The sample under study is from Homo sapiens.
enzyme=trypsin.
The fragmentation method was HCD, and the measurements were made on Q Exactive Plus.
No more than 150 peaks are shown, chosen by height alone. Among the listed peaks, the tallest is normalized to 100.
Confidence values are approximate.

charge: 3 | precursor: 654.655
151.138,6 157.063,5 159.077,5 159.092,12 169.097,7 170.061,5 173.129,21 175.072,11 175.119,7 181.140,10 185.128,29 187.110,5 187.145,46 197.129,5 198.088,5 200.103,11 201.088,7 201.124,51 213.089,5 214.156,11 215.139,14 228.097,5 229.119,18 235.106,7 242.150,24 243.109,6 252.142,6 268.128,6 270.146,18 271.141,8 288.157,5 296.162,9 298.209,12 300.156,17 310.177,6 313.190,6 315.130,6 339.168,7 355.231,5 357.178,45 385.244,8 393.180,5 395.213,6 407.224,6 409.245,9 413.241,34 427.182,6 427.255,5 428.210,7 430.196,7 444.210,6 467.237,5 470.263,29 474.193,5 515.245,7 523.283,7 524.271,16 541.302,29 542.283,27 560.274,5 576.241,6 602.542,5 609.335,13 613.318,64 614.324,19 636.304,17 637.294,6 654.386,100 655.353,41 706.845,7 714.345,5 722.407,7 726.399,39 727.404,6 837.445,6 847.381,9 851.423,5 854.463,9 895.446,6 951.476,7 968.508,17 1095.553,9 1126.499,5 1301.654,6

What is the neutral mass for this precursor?
1960.943 Da [(m/z − 1.00728) × 3].

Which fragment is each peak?
185.128 [y1 +R[+10.0083]], 300.156 [y2 +D], 413.241 [y3 +L], 542.283 [y4 +E], 613.318 [y5 +A], 726.399 [y6 +L], 854.463 [y7 +Q], 968.508 [y8 +N], 1301.654 [y11 +ADF], 175.072 [b2 +SS], 288.157 [b3 +L], 847.381 [b9], 524.271 [y4-H2O], 837.445 [y7-NH3], 951.476 [y8-NH3], 706.845 [y12-NH3 2+], 157.063 [b2-H2O], 270.146 [b3-H2O], 357.178 [b4-H2O], 444.210 [b5-H2O], 515.245 [b6-H2O], 714.345 [b8-H2O], 159.077 [internal SA], 173.129 [internal SL-CO], 200.103 [internal AQ], 201.088 [internal AE], 201.124 [internal SL], 214.156 [internal QL-CO], 229.119 [internal LD], 242.150 [internal QL], 243.109 [internal NQ], 271.141 [internal AQA], 313.190 [internal QLA], 315.130 [internal QAD], 427.255 [internal LAEL], 614.324 [y5 isotope], 727.404 [y6 isotope]

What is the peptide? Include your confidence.
SSLSSAQADFNQLAELDR[+10.0083], probability 0.99

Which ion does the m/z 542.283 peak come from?
The identity of the m/z 542.283 peak is y4: the last 4 residues (ELDR), charge 1+.

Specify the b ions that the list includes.
b2, b3 and b9.

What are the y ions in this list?
y1, y2, y3, y4, y5, y6, y7, y8 and y11.